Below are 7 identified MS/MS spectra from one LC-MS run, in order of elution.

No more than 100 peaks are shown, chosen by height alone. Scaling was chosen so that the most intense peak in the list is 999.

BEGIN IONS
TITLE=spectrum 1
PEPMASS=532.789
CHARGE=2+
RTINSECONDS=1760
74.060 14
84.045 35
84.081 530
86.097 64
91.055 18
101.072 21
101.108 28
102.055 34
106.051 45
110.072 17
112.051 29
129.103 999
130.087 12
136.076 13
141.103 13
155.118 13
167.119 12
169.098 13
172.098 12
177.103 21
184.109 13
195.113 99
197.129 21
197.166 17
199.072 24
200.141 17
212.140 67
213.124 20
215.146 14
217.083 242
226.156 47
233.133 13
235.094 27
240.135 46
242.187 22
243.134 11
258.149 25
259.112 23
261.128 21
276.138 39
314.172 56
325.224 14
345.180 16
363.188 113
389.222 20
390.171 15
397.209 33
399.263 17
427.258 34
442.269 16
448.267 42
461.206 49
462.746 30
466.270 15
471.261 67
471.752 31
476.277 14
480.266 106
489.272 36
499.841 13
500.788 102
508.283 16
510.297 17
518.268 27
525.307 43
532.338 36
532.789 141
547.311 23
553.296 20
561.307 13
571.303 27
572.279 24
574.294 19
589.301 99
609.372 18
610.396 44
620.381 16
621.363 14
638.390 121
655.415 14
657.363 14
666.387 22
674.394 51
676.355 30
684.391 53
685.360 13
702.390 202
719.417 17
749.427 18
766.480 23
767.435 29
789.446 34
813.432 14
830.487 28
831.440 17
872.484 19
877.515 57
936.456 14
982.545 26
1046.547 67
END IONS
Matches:
1. KM(+15.99)IEAIKES | almost certain, 99%
Peaks accounted for:
106.051 y1
235.094 y2
363.188 y3
476.277 y4
547.311 y5
676.355 y6
789.446 y7
936.456 y8
276.138 b2
389.222 b3
518.268 b4
589.301 b5
702.390 b6
830.487 b7
480.266 b8^2
217.083 y2-H2O
345.180 y3-H2O
872.484 y8-CH4SO
212.140 b2-CH4SO
259.112 b2-NH3
325.224 b3-CH4SO
525.307 b5-CH4SO
571.303 b5-H2O
572.279 b5-NH3
638.390 b6-CH4SO
684.391 b6-H2O
685.360 b6-NH3
471.261 b8-H2O^2
471.752 b8-NH3^2
101.108 a1
561.307 a5
674.394 a6
500.788 precursor-CH4SO^2
532.789 precursor^2
314.172 internal IEA
390.171 internal M(+15.99)IE
427.258 internal IEAI
442.269 internal EAIK
461.206 internal M(+15.99)IEA
84.045 immonium E-H2O
84.081 immonium K-NH3
86.097 immonium L/I
102.055 immonium E

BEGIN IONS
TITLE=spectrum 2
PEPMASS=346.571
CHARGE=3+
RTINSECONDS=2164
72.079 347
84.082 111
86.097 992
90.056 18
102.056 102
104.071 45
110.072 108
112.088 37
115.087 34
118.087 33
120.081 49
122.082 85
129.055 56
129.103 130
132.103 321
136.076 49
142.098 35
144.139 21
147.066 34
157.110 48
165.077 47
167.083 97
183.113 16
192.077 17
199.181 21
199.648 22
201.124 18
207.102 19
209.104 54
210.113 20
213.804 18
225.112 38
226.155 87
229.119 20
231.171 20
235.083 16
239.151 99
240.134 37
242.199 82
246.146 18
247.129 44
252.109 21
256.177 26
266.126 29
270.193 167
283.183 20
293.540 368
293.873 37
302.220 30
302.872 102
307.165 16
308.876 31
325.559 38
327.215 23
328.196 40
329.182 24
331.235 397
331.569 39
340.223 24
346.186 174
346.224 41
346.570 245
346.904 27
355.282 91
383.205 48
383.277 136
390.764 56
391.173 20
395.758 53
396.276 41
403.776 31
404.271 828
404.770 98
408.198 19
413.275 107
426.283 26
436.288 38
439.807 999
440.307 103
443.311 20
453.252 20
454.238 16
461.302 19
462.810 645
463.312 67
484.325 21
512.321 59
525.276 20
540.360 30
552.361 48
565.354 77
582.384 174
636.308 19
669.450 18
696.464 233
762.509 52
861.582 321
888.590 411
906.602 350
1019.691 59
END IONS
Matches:
1. VRAVRPKVL | almost certain, 99%
Peaks accounted for:
132.103 y1
231.171 y2
256.177 b2
327.215 b3
426.283 b4
582.384 b5
340.223 b6^2
404.271 b7^2
906.602 b8
461.302 y8-NH3^2
239.151 b2-NH3
120.081 b2-NH3^2
565.354 b5-NH3
283.183 b5-NH3^2
395.758 b7-NH3^2
888.590 b8-H2O
346.570 precursor^3
72.079 immonium V
84.082 immonium K-NH3
86.097 immonium L/I
112.088 immonium R-NH3
346.904 precursor^3+i
404.770 b7^2+i

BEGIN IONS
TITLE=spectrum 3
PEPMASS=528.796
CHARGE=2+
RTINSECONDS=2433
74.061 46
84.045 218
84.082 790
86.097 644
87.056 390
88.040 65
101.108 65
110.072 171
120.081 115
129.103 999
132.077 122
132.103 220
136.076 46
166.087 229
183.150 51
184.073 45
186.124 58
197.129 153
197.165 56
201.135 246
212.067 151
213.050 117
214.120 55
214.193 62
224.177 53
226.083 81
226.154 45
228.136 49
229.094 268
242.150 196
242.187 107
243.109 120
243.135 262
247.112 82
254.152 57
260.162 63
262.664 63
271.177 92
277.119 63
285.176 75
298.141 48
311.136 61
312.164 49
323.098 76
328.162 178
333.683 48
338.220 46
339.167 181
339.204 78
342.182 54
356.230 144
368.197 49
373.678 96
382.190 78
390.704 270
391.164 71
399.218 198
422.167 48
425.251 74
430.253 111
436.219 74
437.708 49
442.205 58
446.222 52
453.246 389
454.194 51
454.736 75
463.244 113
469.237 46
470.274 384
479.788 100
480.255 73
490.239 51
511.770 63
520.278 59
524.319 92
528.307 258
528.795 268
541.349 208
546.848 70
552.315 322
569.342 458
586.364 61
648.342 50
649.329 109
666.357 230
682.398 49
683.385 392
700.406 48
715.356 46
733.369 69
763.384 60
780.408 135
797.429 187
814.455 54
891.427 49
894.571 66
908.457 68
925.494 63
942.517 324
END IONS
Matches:
1. KLNNVNNQL | almost certain, 99%
Peaks accounted for:
132.103 y1
260.162 y2
242.187 b2
356.230 b3
470.274 b4
569.342 b5
285.176 b5^2
683.385 b6
797.429 b7
399.218 b7^2
925.494 b8
463.244 b8^2
242.150 y2-H2O
243.135 y2-NH3
224.177 b2-H2O
338.220 b3-H2O
339.204 b3-NH3
453.246 b4-NH3
552.315 b5-NH3
666.357 b6-NH3
333.683 b6-NH3^2
780.408 b7-NH3
390.704 b7-NH3^2
908.457 b8-NH3
454.736 b8-NH3^2
101.108 a1
214.193 a2
541.349 a5
520.278 precursor-NH3^2
528.795 precursor^2
328.162 internal NNV
442.205 internal NNVN
84.045 immonium Q-NH3
84.082 immonium K-NH3
86.097 immonium L/I
87.056 immonium N

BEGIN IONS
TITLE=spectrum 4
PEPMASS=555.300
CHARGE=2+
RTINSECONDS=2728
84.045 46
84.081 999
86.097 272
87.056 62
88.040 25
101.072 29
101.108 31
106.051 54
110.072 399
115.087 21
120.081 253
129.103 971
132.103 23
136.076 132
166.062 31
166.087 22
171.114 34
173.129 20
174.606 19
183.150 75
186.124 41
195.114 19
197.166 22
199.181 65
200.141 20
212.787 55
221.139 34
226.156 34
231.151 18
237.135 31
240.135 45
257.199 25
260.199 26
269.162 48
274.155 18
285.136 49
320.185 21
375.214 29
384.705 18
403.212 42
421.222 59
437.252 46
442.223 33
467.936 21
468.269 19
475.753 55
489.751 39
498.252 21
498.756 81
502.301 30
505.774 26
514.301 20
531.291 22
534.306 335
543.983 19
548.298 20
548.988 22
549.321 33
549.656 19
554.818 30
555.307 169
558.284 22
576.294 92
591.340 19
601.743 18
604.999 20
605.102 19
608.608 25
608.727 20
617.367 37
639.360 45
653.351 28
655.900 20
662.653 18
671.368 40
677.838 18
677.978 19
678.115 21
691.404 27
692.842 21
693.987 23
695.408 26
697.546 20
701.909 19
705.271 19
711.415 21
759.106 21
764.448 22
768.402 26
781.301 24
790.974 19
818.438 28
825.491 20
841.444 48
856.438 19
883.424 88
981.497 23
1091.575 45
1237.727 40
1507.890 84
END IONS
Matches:
1. KYFHPPAHL | almost certain, 99%
Peaks accounted for:
132.103 y1
269.162 y2
437.252 y4
534.306 y5
671.368 y6
818.438 y7
981.497 y8
576.294 b4
841.444 b7
421.222 b7^2
489.751 b8^2
274.155 b2-H2O
558.284 b4-H2O
101.108 a1
548.298 a4
403.212 internal HPPA
84.081 immonium K-NH3
86.097 immonium L/I
110.072 immonium H
120.081 immonium F
136.076 immonium Y

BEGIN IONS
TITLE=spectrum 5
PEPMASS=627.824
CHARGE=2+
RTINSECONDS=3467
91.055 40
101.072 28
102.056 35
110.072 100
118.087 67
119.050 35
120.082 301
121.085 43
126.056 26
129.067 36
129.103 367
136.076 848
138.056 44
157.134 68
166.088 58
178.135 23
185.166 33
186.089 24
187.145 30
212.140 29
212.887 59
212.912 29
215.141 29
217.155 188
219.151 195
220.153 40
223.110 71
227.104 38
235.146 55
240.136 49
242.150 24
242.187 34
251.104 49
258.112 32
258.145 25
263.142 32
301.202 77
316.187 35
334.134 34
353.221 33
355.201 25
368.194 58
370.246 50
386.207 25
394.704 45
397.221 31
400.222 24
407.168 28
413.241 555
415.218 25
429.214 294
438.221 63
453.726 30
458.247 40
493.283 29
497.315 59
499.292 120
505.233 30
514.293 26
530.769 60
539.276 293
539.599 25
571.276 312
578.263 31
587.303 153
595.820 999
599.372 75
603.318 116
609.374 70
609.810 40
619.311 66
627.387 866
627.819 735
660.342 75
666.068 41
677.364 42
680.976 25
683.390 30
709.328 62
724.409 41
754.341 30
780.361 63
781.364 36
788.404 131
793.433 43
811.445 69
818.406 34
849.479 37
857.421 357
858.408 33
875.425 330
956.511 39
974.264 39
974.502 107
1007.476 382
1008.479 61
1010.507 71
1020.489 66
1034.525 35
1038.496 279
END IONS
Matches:
1. KIM(+15.99)DVGQSYVV | almost certain, 99%
Peaks accounted for:
118.087 y1
217.155 y2
242.187 b2
603.318 b5
660.342 b6
788.404 b7
394.704 b7^2
875.425 b8
438.221 b8^2
1038.496 b9
857.421 b8-H2O
858.408 b8-NH3
429.214 b8-H2O^2
974.502 b9-CH4SO
1020.489 b9-H2O
1010.507 a9
619.311 precursor-NH3^2
101.072 immonium Q
136.076 immonium Y

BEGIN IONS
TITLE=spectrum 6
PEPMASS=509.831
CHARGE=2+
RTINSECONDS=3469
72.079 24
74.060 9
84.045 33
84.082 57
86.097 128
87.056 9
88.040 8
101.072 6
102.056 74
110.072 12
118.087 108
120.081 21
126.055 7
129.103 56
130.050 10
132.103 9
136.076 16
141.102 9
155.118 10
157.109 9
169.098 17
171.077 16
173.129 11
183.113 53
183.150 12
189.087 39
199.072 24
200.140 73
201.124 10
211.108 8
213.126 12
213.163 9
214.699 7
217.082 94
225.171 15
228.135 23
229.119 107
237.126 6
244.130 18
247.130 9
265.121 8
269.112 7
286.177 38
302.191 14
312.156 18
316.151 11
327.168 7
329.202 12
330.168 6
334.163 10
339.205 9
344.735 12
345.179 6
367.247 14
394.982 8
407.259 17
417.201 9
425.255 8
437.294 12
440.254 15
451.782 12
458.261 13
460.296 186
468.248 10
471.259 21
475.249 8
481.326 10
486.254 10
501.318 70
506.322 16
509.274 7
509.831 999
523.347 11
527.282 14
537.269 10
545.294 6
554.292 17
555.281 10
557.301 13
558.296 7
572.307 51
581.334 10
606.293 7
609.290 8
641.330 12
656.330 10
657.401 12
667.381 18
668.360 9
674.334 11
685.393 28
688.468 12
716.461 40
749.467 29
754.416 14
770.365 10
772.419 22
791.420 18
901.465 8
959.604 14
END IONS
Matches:
1. RLPRPLPAV | highly likely, 95%
Peaks accounted for:
118.087 y1
286.177 y3
749.467 y7
367.247 b3
523.347 b4
506.322 b4-NH3
302.191 b5-NH3^2
716.461 b6-NH3
407.259 b7-NH3^2
501.318 precursor-NH3^2
509.831 precursor^2
86.097 immonium L/I

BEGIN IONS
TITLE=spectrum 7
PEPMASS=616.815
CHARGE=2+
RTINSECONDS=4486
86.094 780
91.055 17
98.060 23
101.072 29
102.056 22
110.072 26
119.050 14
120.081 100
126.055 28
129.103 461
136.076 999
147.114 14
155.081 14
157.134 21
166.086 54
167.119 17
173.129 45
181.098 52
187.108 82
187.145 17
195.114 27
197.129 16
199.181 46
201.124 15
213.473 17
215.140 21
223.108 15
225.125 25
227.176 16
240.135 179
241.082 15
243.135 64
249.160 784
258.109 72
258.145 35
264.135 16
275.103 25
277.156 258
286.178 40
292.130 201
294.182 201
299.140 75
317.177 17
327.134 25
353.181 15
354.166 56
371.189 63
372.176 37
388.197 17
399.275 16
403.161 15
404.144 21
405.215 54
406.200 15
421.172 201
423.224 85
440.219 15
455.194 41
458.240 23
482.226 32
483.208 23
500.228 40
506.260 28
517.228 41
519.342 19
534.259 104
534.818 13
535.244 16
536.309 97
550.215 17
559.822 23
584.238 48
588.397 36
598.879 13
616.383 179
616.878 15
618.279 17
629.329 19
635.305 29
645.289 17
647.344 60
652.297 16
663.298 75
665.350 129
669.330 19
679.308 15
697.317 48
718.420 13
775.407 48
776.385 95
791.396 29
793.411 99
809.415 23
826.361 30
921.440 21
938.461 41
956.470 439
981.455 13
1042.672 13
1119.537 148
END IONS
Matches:
1. IYYQELEKF | almost certain, 99%
Peaks accounted for:
166.086 y1
294.182 y2
423.224 y3
536.309 y4
665.350 y5
793.411 y6
956.470 y7
1119.537 y8
277.156 b2
440.219 b3
697.317 b5
405.215 y3-H2O
406.200 y3-NH3
647.344 y5-H2O
776.385 y6-NH3
938.461 y7-H2O
679.308 b5-H2O
921.440 b7-H2O
249.160 a2
669.330 a5
215.140 internal EL-CO
225.125 internal EL-H2O
240.135 internal EK-H2O
243.135 internal EL
258.109 internal QE
258.145 internal EK
264.135 internal YQ-CO
292.130 internal YQ
299.140 internal YY-CO
327.134 internal YY
354.166 internal ELE-H2O
372.176 internal ELE
403.161 internal YQE-H2O
421.172 internal YQE
455.194 internal YYQ
534.259 internal YQEL
584.238 internal YYQE
101.072 immonium Q
102.056 immonium E
120.081 immonium F
136.076 immonium Y

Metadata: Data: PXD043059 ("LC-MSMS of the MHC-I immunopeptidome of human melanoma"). Taxonomy: Homo sapiens. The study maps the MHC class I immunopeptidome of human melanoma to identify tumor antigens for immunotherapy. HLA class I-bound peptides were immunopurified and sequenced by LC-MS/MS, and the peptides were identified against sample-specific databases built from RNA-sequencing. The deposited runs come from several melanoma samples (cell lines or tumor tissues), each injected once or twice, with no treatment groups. The sample: extract: MHC class I immunoprecipitated peptides. No digest: the peptides were measured without adding a protease. Instrument = orbitrap.